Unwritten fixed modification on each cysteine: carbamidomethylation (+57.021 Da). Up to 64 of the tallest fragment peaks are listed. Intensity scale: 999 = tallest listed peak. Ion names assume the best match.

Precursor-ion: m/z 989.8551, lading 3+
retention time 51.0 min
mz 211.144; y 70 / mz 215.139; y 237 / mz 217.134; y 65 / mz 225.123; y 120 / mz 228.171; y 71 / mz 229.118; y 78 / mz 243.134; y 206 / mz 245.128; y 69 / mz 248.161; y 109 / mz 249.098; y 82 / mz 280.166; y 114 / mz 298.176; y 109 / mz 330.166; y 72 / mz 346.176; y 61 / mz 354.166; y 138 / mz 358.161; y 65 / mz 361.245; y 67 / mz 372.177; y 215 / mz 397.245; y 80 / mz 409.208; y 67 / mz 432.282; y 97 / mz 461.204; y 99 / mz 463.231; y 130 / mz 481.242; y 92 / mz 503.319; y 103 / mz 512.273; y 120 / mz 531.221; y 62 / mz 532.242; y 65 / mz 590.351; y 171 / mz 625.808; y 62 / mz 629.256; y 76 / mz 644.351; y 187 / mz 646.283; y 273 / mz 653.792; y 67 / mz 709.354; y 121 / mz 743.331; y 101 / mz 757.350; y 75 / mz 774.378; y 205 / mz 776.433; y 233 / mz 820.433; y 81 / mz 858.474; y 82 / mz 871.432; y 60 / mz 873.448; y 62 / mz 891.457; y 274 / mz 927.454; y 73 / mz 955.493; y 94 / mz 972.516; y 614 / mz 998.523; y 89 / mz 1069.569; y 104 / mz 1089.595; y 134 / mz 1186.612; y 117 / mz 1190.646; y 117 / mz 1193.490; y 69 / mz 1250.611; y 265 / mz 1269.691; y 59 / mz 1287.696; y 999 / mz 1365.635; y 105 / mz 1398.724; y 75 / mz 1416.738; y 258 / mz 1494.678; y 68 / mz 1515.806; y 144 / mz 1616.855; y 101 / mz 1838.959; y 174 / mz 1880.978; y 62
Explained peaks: none
Interpretation: no confident match
Measured neutral mass: 2966.543 Da

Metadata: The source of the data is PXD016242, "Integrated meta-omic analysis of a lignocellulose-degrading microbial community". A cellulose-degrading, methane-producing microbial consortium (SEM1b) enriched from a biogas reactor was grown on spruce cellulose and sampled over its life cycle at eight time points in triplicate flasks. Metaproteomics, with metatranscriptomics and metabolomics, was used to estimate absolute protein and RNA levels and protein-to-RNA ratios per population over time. The sample: organism: SEM1b microbial consortium (Ruminiclostridium thermocellum, Coprothermobacter proteolyticus, Methanothermobacter thermautotrophicus and others); material: cells from culture; medium: spruce cellulose medium; time: 23 h. Cleavage enzyme: trypsin. Fragmentation: HCD; instrument: Q Exactive.